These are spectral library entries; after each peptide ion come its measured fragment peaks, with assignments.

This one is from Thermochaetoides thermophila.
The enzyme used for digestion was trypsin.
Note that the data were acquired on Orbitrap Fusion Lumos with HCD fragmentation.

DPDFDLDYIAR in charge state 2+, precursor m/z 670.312
* 185.09/47 = a2
* 195.08/5 = b2-H2O
* 199.11/2
* 200.10/4
* 201.12/5
* 213.09/50 = b2
* 229.13/3 = y2-NH3
* 235.11/12 = DF-CO internal
* 246.16/13 = y2
* 256.13/3
* 258.11/4
* 263.10/4 = DF internal
* 267.15/4
* 268.09/3
* 291.17/5
* 293.08/8
* 310.10/14 = b3-H2O
* 311.09/3
* 328.11/75 = b3
* 344.14/5 = DLD internal
* 359.24/8 = y3
* 360.16/5 = PDF internal
* 370.14/4
* 371.19/7
* 372.19/2
* 378.13/6 = DFD internal
* 392.18/4 = LDY internal
* 415.04/3
* 428.21/3
* 436.22/3
* 442.75/3
* 447.19/9 = a4
* 457.17/3 = b4-H2O
* 475.18/19 = b4
* 487.17/2
* 498.34/3
* 500.29/3
* 507.21/3 = DLDY internal
* 522.30/47 = y4
* 557.26/4
* 571.20/3
* 572.20/5 = b5-H2O
* 590.21/12 = b5
* 612.80/10 = y10^2
* 637.33/40 = y5
* 652.79/4
* 703.29/7 = b6
* 749.75/2
* 750.41/57 = y6
* 813.46/4
* 847.43/3 = y7-H2O
* 848.41/3 = y7-NH3
* 860.45/3
* 865.44/100 = y7
* 875.43/4
* 884.50/3
* 1012.39/4
* 1012.51/75 = y8
* 1014.33/3
* 1060.58/3
* 1109.52/7 = y9-H2O
* 1127.43/3
* 1127.53/67 = y9
* 1137.52/4
Match probability: 99%

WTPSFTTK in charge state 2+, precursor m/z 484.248
* 185.09/5 = PS internal
* 185.16/1
* 187.07/1
* 187.09/5
* 188.11/3
* 197.11/3
* 198.09/3
* 199.09/3
* 199.18/1
* 215.12/12
* 216.11/8
* 225.10/2
* 227.08/3
* 230.15/2 = y2-H2O
* 237.12/2
* 242.13/14
* 243.11/7
* 248.16/6 = y2
* 260.14/17 = a2
* 271.11/19
* 272.17/5
* 288.13/13 = b2
* 300.19/1
* 314.15/4 = PSF-H2O internal
* 322.19/4
* 332.16/5 = PSF internal
* 340.68/20 = y6^2
* 349.21/9 = y3
* 353.15/6
* 391.22/1
* 405.21/1
* 409.26/5
* 415.20/5
* 427.75/1
* 433.21/6 = TPSF internal
* 453.72/3
* 461.74/2
* 466.28/2
* 466.73/4
* 472.22/1 = b4
* 475.73/4 = parent-NH3^2
* 496.28/8 = y4
* 498.23/4
* 516.24/6
* 534.25/4 = PSFTT internal
* 556.32/3
* 565.30/2 = y5-H2O
* 583.31/13 = y5
* 587.29/2
* 590.30/2
* 593.29/2
* 644.34/2
* 646.36/4
* 646.80/1
* 662.35/8 = y6-H2O
* 669.40/2
* 680.36/100 = y6
* 737.38/3
* 781.41/11 = y7
* 782.49/3
* 791.39/2
* 811.48/1
* 812.48/1
* 821.41/2
Match probability: 99%

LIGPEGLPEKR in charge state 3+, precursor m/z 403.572
* 185.16/3
* 187.07/6 = EG internal
* 195.15/4
* 199.11/8 = PE-CO internal
* 199.18/72 = a2
* 223.14/3
* 227.10/13 = PE internal
* 227.18/9 = b2
* 233.16/2
* 256.13/5
* 260.20/2
* 265.16/10 = y4^2
* 266.11/5 = GPE-H2O internal
* 284.12/19 = GPE internal
* 286.19/3 = y2-NH3
* 303.21/35 = y2
* 309.17/2 = y8^3
* 323.13/2
* 341.15/8 = GPEG internal
* 350.21/3 = y6^2
* 351.20/2
* 352.19/2
* 355.20/3 = PEK internal
* 369.21/6
* 397.21/4 = IGPE internal
* 405.73/7 = y7-H2O^2
* 408.22/2
* 409.21/3
* 414.73/2 = y7^2
* 426.23/23
* 432.26/6 = y3
* 436.22/5
* 445.25/3
* 454.23/8
* 463.26/19 = y8^2
* 464.21/1
* 474.25/3
* 482.76/2 = y9-H2O^2
* 491.77/33 = y9^2
* 512.28/7 = y4-NH3
* 512.79/6
* 529.31/100 = y4
* 539.32/2 = a6
* 547.27/2
* 548.31/3 = y10^2
* 549.30/2 = b6-H2O
* 565.33/1
* 567.31/2 = b6
* 593.30/2
* 612.32/1
* 642.39/10 = y5
* 650.44/3
* 651.44/3
* 680.32/1
* 682.39/1 = y6-NH3
* 699.41/62 = y6
* 737.39/2
* 759.39/2
* 765.39/7
* 810.45/9 = y7-H2O
* 828.46/40 = y7
* 838.44/2
* 925.51/3 = y8
* 982.53/3 = y9
Match probability: 99%